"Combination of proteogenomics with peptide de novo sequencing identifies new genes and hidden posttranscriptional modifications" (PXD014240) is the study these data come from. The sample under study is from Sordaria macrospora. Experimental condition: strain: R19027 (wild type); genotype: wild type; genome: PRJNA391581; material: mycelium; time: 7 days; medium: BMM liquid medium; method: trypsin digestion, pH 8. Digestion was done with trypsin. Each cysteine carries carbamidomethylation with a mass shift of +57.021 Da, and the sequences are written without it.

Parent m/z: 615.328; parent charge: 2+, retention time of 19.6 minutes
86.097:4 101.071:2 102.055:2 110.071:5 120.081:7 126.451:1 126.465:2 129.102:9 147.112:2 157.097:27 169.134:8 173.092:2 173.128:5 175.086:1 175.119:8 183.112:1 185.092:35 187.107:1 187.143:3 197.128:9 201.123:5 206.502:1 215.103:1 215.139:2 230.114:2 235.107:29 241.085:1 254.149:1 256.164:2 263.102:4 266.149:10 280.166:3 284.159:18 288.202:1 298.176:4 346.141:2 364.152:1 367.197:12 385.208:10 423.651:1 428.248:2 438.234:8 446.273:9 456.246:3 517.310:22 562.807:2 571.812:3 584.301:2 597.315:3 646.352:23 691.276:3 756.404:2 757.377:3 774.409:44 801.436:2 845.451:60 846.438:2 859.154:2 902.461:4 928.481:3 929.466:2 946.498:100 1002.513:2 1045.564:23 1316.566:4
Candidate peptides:
  SPVTAQEAGTIR (very high, 99%)
Formula: C51H88N16O19
Theoretical neutral mass: 1228.6412 Da
Share of listed intensity explained: 84%
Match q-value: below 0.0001
What each peak is:
ion	m/z
immonium L/I	86.097
immonium Q	101.071
immonium E	102.055
a2	157.097
internal PV-CO	169.134
internal TA	173.092
internal VT-CO	173.128
y1	175.119
internal VT-H2O	183.112
b2	185.092
internal TI-CO	187.143
internal PV	197.128
internal VT	201.123
internal TI	215.139
internal AGT	230.114
a3	256.164
b3-H2O	266.149
internal PVT-H2O	280.166
b3	284.159
y2	288.202
internal PVT	298.176
b4-H2O	367.197
b4	385.208
a5	428.248
b5-H2O	438.234
y4	446.273
b5	456.246
y5	517.310
y11-H2O++	562.807
y11++	571.812
b6	584.301
y6	646.352
y7-H2O	756.404
y7-NH3	757.377
y7	774.409
y8	845.451
y9-H2O	928.481
y9-NH3	929.466
y9	946.498
y10	1045.564